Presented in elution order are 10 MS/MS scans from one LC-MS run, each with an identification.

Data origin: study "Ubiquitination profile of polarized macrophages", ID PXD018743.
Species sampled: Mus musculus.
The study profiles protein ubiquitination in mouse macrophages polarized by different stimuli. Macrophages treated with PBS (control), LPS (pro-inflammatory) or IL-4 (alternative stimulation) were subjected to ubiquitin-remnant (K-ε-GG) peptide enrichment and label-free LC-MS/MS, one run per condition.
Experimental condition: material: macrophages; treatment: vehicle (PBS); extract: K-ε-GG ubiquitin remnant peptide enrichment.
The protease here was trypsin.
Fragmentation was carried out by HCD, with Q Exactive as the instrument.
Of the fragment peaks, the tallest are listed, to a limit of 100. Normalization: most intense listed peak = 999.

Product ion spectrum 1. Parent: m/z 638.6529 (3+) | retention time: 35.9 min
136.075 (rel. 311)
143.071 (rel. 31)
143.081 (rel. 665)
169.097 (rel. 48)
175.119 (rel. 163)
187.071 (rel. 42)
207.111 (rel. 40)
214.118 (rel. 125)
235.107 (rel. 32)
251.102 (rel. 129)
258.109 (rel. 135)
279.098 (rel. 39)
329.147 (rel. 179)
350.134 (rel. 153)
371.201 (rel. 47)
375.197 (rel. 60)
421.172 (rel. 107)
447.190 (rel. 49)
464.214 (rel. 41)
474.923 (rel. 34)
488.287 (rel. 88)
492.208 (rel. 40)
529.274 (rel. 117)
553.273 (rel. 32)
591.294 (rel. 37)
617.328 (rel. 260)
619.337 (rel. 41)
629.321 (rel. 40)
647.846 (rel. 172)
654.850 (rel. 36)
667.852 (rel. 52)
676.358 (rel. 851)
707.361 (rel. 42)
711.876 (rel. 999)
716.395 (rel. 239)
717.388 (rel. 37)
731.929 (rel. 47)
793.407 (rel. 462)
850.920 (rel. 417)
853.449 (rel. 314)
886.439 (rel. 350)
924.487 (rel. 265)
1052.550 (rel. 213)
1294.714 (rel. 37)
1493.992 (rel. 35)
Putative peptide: AAADYAGK(+114.04)QAHVELAER (secure, 99%)
Modified residues: a diglycine remnant of ubiquitin on K8 | Mass error: -1.2 ppm | Explained intensity: 91%
What each peak is:
m/z 711.876: y12++
m/z 676.358: y11++
m/z 143.081: b2
m/z 793.407: y13++
m/z 850.920: y14++
m/z 886.439: y15++
m/z 853.449: y7
m/z 136.075: imm. Y
m/z 924.487: y8
m/z 617.328: y5
m/z 716.395: y6
m/z 1052.550: y9
m/z 329.147: b4
m/z 647.846: y10++
m/z 175.119: y1
m/z 350.134: internal-ADY
m/z 258.109: internal-AAD
m/z 251.102: internal-DY-CO
m/z 214.118: b3
m/z 421.172: internal-AADY
m/z 488.287: y4
m/z 375.197: y3
m/z 371.201: internal-K(+114.04)Q
m/z 187.071: internal-AD
m/z 464.214: a5
m/z 492.208: b5
m/z 207.111: internal-YA-CO
m/z 279.098: internal-DY
m/z 591.294: y15+++
m/z 235.107: internal-YA

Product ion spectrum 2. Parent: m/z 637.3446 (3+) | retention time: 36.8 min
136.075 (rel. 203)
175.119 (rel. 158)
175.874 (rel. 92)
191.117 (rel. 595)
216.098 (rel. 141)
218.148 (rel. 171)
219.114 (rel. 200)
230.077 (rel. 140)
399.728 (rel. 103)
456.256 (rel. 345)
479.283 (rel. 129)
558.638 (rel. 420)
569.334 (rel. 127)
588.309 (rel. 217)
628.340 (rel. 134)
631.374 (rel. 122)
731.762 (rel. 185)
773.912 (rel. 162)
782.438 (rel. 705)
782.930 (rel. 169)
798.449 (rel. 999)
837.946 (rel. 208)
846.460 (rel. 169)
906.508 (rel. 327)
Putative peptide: FAQSTNLK(+114.04)SHILTHAK (probable, 90%)
Modified residues: a diglycine remnant of ubiquitin on K8 | Mass error: -2.6 ppm | Explained intensity: 53%
What each peak is:
m/z 782.438: y13++
m/z 191.117: a2
m/z 456.256: y4
m/z 906.508: y8
m/z 837.946: b14-H2O++
m/z 219.114: b2
m/z 218.148: y2
m/z 846.460: y14++
m/z 773.912: y13-NH3++
m/z 216.098: internal-QS
m/z 569.334: y5
m/z 631.374: y10++

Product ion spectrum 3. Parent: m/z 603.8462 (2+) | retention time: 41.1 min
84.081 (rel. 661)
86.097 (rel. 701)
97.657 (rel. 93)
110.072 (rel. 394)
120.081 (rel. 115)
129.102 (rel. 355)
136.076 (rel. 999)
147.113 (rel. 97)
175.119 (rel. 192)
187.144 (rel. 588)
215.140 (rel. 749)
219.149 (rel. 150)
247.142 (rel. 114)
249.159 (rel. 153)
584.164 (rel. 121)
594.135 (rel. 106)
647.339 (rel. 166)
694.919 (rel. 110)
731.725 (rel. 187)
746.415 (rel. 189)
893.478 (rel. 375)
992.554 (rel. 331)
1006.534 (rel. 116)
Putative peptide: TIVFVETK(+114.04)R (secure, 99%)
Modified residues: a diglycine remnant of ubiquitin on K8 | Mass error: +0.8 ppm | Explained intensity: 52%
What each peak is:
m/z 215.140: b2
m/z 86.097: imm. L/I
m/z 187.144: a2
m/z 893.478: y6
m/z 992.554: y7
m/z 175.119: y1
m/z 746.415: y5
m/z 647.339: y4
m/z 219.149: internal-VF-CO
m/z 120.081: imm. F
m/z 247.142: internal-VF

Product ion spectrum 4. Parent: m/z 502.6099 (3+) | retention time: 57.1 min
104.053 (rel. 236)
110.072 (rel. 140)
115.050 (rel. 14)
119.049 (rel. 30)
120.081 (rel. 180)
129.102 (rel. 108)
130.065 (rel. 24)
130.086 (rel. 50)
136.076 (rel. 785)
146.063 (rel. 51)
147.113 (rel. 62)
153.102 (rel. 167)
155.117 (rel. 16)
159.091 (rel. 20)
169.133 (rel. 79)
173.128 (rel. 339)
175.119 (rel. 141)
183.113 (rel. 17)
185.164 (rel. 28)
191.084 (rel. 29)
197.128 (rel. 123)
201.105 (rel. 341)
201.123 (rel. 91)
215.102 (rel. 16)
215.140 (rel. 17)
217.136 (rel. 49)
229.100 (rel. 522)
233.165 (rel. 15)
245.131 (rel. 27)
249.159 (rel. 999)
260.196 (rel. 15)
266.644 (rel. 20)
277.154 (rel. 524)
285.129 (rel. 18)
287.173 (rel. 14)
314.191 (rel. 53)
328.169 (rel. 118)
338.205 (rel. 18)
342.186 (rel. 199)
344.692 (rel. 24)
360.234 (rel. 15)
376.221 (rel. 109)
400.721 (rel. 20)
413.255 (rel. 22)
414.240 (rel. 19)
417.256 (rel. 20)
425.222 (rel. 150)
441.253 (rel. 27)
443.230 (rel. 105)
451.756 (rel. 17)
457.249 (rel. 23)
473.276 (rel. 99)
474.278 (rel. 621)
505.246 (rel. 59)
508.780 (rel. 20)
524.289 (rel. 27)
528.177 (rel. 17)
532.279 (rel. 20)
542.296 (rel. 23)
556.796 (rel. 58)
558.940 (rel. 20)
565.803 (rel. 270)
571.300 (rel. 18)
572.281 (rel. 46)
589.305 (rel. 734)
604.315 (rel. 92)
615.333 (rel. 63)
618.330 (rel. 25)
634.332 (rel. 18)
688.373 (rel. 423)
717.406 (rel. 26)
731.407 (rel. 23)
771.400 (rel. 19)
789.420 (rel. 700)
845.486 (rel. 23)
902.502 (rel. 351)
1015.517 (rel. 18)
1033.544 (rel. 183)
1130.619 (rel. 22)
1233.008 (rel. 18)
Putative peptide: YIVPMITVDGK(+114.04)R (secure, 99%)
Modified residues: a diglycine remnant of ubiquitin on K11 | Mass error: +0.5 ppm | Explained intensity: 84%
What each peak is:
m/z 249.159: a2
m/z 136.076: imm. Y
m/z 589.305: y4
m/z 789.420: y6
m/z 474.278: y3
m/z 277.154: b2
m/z 229.100: internal-PM
m/z 688.373: y5
m/z 902.502: y7
m/z 201.105: internal-PM-CO
m/z 173.128: internal-TV-CO
m/z 565.803: y9++
m/z 104.053: imm. M
m/z 342.186: internal-PMI
m/z 1033.544: y8
m/z 175.119: y1
m/z 197.128: internal-VP
m/z 328.169: internal-VPM
m/z 376.221: b3
m/z 443.230: internal-PMIT
m/z 473.276: b4
m/z 604.315: b5
m/z 201.123: internal-TV
m/z 169.133: internal-VP-CO
m/z 615.333: y10++
m/z 556.796: y9-H2O++
m/z 217.136: internal-MI-CO
m/z 572.281: y4-NH3
m/z 441.253: internal-IVPM
m/z 245.131: internal-MI
m/z 717.406: b6
m/z 344.692: y5++
m/z 542.296: internal-PMITV
m/z 457.249: y3-NH3
m/z 417.256: y2
m/z 571.300: y4-H2O
m/z 215.140: internal-IT
m/z 183.113: internal-TV-H2O
m/z 451.756: y7++
m/z 215.102: internal-VD

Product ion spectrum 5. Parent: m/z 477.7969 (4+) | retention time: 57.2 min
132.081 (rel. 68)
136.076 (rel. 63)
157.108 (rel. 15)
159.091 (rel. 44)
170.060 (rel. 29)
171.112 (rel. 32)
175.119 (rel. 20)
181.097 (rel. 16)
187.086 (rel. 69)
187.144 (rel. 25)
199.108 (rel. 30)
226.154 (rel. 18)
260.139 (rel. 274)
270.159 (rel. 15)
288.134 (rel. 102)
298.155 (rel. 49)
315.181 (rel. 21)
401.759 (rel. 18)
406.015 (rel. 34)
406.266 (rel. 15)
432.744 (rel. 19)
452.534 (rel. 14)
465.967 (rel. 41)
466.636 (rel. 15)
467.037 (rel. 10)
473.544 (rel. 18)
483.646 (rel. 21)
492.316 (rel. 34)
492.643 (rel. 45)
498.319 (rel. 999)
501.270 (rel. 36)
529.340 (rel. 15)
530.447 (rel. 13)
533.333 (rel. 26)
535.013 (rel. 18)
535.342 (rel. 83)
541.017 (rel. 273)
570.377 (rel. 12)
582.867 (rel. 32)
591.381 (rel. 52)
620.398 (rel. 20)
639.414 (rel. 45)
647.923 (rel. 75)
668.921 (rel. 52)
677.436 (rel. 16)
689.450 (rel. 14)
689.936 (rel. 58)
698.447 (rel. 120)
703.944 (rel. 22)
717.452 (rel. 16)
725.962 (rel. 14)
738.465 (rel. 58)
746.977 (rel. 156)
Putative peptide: TWKPTLVILRINRAAR (probable, 90%)
Modified residues: none | Mass error: +0.2 ppm | Explained intensity: 77%
What each peak is:
m/z 498.319: y13+++
m/z 260.139: a2
m/z 541.017: y14+++
m/z 746.977: y13++
m/z 698.447: y12++
m/z 288.134: b2
m/z 647.923: y11++
m/z 689.936: y12-NH3++
m/z 738.465: y13-NH3++
m/z 591.381: y10++
m/z 639.414: y11-NH3++
m/z 159.091: imm. W
m/z 465.967: y12+++
m/z 406.015: y14++++
m/z 171.112: internal-PT-CO
m/z 582.867: y10-NH3++
m/z 199.108: internal-PT
m/z 533.333: y9-NH3++
m/z 315.181: internal-WK
m/z 175.119: y1
m/z 226.154: internal-KP
m/z 473.544: prec-NH3++++
m/z 181.097: internal-PT-H2O
m/z 157.108: y1-H2O
m/z 406.266: y14++++ M+1
m/z 689.450: y12-H2O++
m/z 452.534: y15++++

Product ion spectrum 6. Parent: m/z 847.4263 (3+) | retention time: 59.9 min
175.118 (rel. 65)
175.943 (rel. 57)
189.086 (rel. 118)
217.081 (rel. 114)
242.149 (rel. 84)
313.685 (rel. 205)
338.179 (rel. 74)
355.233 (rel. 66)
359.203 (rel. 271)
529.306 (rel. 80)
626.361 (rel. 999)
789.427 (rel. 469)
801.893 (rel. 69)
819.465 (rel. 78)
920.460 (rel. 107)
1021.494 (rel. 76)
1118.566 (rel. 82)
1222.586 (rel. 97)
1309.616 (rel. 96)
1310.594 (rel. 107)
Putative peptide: SEFYK(+114.04)HIVLSGGSTMYPGLPSR (secure, 99%)
Modified residues: a diglycine remnant of ubiquitin on K5 | Mass error: +1.6 ppm | Explained intensity: 86%
What each peak is:
m/z 626.361: y6
m/z 789.427: y7
m/z 359.203: y3
m/z 313.685: y6++
m/z 189.086: a2
m/z 217.081: b2
m/z 920.460: y8
m/z 1222.586: y12
m/z 1309.616: y13
m/z 1118.566: b8
m/z 529.306: y5
m/z 1021.494: y9
m/z 801.893: b14-H2O++
m/z 175.118: y1

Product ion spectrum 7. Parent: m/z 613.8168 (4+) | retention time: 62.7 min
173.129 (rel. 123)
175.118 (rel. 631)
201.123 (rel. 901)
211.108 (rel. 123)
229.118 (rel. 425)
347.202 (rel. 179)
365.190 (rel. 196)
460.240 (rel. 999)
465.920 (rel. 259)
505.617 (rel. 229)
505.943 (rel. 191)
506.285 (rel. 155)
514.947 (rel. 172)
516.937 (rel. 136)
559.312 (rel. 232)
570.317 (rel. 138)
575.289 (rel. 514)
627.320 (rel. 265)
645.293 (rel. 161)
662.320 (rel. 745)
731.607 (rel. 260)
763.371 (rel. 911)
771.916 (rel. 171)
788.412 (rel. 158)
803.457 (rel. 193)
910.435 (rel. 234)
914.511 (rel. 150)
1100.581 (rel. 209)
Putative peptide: LNHYVLYKAVHGFFTSNNATR (probable, 90%)
Modified residues: none | Mass error: -2.7 ppm | Explained intensity: 50%
What each peak is:
m/z 763.371: y7
m/z 662.320: y6
m/z 175.118: y1
m/z 575.289: y5
m/z 627.320: b5
m/z 465.920: b12+++
m/z 910.435: y8
m/z 365.190: b3
m/z 347.202: y3
m/z 514.947: b13+++
m/z 771.916: b13++
m/z 645.293: y6-NH3
m/z 211.108: b2-NH3

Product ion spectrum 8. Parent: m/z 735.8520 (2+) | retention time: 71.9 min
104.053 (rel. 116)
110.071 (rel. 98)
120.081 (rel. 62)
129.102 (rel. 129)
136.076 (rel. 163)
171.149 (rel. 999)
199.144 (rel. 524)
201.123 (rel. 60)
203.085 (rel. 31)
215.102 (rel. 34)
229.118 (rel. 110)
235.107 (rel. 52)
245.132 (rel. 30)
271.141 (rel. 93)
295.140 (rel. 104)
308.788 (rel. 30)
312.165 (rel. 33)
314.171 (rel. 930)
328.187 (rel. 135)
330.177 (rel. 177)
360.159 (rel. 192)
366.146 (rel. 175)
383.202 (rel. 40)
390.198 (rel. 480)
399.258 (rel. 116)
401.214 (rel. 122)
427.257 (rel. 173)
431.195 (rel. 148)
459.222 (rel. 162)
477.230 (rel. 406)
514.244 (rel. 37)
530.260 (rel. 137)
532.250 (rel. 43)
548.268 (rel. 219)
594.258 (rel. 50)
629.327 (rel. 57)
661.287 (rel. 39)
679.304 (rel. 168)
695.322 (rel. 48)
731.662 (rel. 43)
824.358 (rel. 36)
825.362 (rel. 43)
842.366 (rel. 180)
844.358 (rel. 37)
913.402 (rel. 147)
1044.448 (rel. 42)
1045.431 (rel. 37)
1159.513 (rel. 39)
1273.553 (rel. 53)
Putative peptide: VVDLMAYMASK(+114.04)E (secure, 99%)
Modified residues: a diglycine remnant of ubiquitin on K11 | Mass error: +0.0 ppm | Explained intensity: 87%
What each peak is:
m/z 171.149: a2
m/z 314.171: b3
m/z 199.144: b2
m/z 390.198: y2
m/z 477.230: y3
m/z 548.268: y4
m/z 360.159: internal-DLM
m/z 842.366: y6
m/z 330.177: internal-SK(+114.04)
m/z 366.146: internal-MAY
m/z 427.257: b4
m/z 679.304: y5
m/z 136.076: imm. Y
m/z 459.222: y3-H2O
m/z 431.195: internal-DLMA
m/z 913.402: y7
m/z 530.260: y4-H2O
m/z 328.187: internal-VDL
m/z 401.214: internal-ASK(+114.04)
m/z 399.258: a4
m/z 104.053: imm. M
m/z 229.118: internal-DL
m/z 201.123: internal-DL-CO
m/z 629.327: b6
m/z 235.107: internal-AY
m/z 1044.448: y8
m/z 383.202: internal-ASK(+114.04)-H2O
m/z 661.287: y5-H2O
m/z 824.358: y6-H2O
m/z 215.102: internal-VD
m/z 312.165: internal-SK(+114.04)-H2O
m/z 203.085: internal-MA
m/z 245.132: internal-LM

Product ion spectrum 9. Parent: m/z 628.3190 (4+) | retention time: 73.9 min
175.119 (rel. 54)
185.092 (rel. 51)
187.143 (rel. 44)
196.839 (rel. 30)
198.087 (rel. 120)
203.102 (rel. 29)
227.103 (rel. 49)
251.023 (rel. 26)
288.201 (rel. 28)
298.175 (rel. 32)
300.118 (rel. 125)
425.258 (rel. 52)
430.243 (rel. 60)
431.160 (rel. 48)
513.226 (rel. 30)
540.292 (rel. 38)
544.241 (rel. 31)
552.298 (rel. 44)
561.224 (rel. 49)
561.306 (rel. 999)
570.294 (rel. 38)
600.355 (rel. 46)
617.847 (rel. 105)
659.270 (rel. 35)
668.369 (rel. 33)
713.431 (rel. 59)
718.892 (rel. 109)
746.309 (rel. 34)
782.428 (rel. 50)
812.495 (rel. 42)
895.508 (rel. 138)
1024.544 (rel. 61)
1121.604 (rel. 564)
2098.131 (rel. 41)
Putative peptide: GSAPSDMLDSLTTIPELK(+114.04)DHLR (secure, 99%)
Modified residues: a diglycine remnant of ubiquitin on K18 | Mass error: -0.5 ppm | Explained intensity: 84%
What each peak is:
m/z 561.306: y8++
m/z 1121.604: y8
m/z 895.508: y6
m/z 300.118: internal-PSD
m/z 198.087: b3-H2O
m/z 718.892: y11++
m/z 617.847: y9++
m/z 1024.544: y7
m/z 175.119: y1
m/z 425.258: y3
m/z 185.092: internal-PS
m/z 782.428: y5
m/z 227.103: internal-PE
m/z 431.160: internal-PSDM
m/z 552.298: y8-H2O++
m/z 540.292: y4
m/z 659.270: internal-PSDMLD
m/z 668.369: y10++
m/z 544.241: internal-PSDML
m/z 203.102: internal-TT
m/z 288.201: y2

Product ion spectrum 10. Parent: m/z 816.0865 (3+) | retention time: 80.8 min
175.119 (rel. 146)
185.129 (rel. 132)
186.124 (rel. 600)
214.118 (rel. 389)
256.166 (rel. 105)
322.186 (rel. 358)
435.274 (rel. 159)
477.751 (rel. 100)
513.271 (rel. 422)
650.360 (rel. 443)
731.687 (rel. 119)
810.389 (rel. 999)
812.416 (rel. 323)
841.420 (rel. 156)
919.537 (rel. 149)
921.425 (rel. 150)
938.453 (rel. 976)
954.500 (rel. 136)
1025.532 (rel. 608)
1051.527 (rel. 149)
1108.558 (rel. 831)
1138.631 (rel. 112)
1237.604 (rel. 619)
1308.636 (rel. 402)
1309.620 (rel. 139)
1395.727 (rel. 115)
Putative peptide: NVGGK(+114.04)EAALALAEGLQC(+57.02)GSALFR (secure, 99%)
Modified residues: a diglycine remnant of ubiquitin on K5 and carbamidomethylation on C17 | Mass error: -2.4 ppm | Explained intensity: 92%
What each peak is:
m/z 810.389: y7
m/z 938.453: y8
m/z 1108.558: y10
m/z 1237.604: y11
m/z 1025.532: b10
m/z 186.124: a2
m/z 650.360: y6
m/z 513.271: b10++
m/z 1308.636: y12
m/z 214.118: b2
m/z 322.186: y2
m/z 435.274: y3
m/z 841.420: b8
m/z 921.425: y8-NH3
m/z 1051.527: y9
m/z 175.119: y1
m/z 954.500: b9
m/z 185.129: internal-AL
m/z 1395.727: b14
m/z 1138.631: b11
m/z 256.166: internal-AAL
m/z 477.751: b9++